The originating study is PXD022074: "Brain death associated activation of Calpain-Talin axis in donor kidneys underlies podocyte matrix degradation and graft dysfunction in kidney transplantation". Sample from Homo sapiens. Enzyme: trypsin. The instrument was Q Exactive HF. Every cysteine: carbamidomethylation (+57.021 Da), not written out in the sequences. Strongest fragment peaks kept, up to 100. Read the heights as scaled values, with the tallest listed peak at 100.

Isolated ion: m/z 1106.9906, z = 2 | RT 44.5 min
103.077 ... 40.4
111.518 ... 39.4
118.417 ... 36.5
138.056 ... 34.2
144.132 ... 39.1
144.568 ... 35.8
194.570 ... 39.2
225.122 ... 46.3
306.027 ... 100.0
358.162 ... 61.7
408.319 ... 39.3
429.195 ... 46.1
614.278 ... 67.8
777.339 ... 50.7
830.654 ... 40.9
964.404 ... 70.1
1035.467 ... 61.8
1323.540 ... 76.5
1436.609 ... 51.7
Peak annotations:
1035.467	y10
1323.540	y12 +CQ
358.162	b3 +(ac)-LSD
429.195	b4 +A
614.278	b6 +GQ
777.339	b7 +Y
225.122	b2-H2O
First choice: (ac)-LSDAGQYLCQAGDDSNSNKK [0.40]
Measured neutral mass: 2211.967 Da